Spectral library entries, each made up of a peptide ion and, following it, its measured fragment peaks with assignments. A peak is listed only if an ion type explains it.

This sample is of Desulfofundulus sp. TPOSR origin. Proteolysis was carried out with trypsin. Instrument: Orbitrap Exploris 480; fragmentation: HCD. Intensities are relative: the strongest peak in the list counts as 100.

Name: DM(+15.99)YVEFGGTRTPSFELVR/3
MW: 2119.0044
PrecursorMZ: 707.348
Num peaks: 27
102.056 4 Imm-E
104.053 3 Imm-M
120.082 6 Imm-F
136.077 11 Imm-Y
175.120 7 y1+
199.072 15 b2-CH4SO+
235.146 4 YV-CO internal
263.071 53 b2+
263.142 2 YV internal
362.138 4 b3-CH4SO+
387.273 5 y3+
408.126 3 b3-H2O+
426.135 23 b3+
497.211 6 a4+
525.204 3 b4+
631.843 4 y11++
654.241 3 b5+
660.360 30 y12++
686.014 7 prec-CH4SO+++
733.894 45 y13++
789.408 11 y14-H2O++
798.417 90 y14++
830.443 3 y7-NH3+
847.953 65 y15++
920.470 5 y16-H2O++
929.485 100 y16++
948.523 5 y8+
Reliability: secure

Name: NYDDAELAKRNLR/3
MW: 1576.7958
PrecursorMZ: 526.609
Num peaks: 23
136.076 28 Imm-Y
175.119 5 y1+
250.120 32 a2+
251.103 3 YD-CO internal
261.089 2 b2-NH3+
278.115 4 b2+
279.097 2 YD internal
379.246 4 y6++
435.787 10 y7++
488.592 2 y12+++
500.312 10 y8++
520.934 2 prec-NH3+++
535.828 30 y9++
584.337 3 y10-H2O++
584.833 5 y10-NH3++
593.342 45 y10++
641.851 8 y11-H2O++
642.348 13 y11-NH3++
650.856 100 y11++
723.388 2 y12-H2O++
723.879 2 y12-NH3++
732.387 17 y12++
740.458 2 y6-NH3+
Reliability: secure

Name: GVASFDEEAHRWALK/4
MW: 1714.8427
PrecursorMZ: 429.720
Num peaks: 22
110.072 16 Imm-H
120.082 26 Imm-F
129.103 100 a2+
130.087 4 y1-NH3+
131.082 12 AS-CO internal
147.114 8 y1+
157.098 18 b2+
159.077 9 AS internal
159.093 6 Imm-W
200.142 4 a3+
405.744 3 y6++
441.263 4 y7++
505.783 6 y8++
561.303 4 y9-H2O++
570.305 14 y9++
619.313 4 y10-NH3++
627.818 36 y10++
673.422 4 y5+
701.354 27 y11++
744.871 16 y12++
810.477 4 y6+
881.518 4 y7+
Reliability: secure